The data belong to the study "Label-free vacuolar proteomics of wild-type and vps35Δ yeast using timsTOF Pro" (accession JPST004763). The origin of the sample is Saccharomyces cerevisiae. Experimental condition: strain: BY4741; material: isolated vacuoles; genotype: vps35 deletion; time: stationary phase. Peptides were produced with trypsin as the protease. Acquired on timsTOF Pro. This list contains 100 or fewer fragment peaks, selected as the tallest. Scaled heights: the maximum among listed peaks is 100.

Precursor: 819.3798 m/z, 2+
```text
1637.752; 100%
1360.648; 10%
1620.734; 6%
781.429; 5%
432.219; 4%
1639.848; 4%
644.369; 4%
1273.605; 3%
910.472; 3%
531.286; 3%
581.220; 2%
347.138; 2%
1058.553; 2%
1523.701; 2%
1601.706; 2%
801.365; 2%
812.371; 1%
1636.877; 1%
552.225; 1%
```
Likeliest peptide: NYSSEFEHLVQER
Match probability: 99%
Lower-ranked matches: none found
Modified residues: none | Molecular formula: C71H104N20O25 | Theoretical neutral mass: 1636.7481 Da | Explained intensity: 88% | Backbone bonds with an ion: 9 of 12 | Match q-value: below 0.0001 | Protein: UDP-N-acetylglucosamine transferase subunit ALG13 (ALG13, P53178) | Position in protein: 50-62 | Taxon: Saccharomyces cerevisiae | Order not shown by the fragments: S4-E5, Q11-R13
Fragment ions: 347.14 -> b3-H2O, 432.22 -> y3, 531.29 -> y4, 581.22 -> b5, 644.37 -> y5, 781.43 -> y6, 910.47 -> y7, 1273.61 -> y10, 1360.65 -> y11, 1523.70 -> y12, 1637.75 -> precursor